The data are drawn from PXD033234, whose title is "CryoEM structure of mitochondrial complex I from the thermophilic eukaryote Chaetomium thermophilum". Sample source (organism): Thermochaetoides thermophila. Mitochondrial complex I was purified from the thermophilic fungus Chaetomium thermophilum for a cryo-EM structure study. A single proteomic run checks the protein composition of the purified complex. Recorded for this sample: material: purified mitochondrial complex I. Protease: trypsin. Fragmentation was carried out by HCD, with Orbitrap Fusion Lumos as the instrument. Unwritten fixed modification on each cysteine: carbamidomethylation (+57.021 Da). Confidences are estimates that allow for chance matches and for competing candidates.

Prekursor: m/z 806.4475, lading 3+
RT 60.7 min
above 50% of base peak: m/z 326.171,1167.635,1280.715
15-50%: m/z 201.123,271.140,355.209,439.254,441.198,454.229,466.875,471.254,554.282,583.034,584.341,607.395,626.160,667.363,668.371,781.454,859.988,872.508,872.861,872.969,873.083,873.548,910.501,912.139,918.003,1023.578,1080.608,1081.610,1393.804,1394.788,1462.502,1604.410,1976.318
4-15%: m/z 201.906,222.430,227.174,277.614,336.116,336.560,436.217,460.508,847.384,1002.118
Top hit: SLGNVIDPLDIISGIELEALHAK (0.99)
Formula: C108H181N27O35
Theoretical neutral mass: 2416.3213 Da
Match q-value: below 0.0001
Measured neutral mass: 2416.321 Da
Order not shown by the fragments: S1-L2, G3-V5, P8-D10, E18-L20, H21-K23
Identified fragments:
m/z 355.209: y3+
m/z 668.371: y6+
m/z 781.454: y7+
m/z 910.501: y8+
m/z 1023.578: y9+
m/z 1080.608: y10+
m/z 1167.635: y11+
m/z 1280.715: y12+
m/z 1393.804: y13+
m/z 859.988: y16++
m/z 201.123: b2+
m/z 471.254: b5+
m/z 584.341: b6+
m/z 326.171: y6-NH3++
m/z 454.229: b5-NH3+
m/z 227.174: internal II
m/z 271.140: internal GNV
m/z 439.254: internal IDPL
m/z 441.198: internal DPLD
m/z 1081.610: y10+ 13C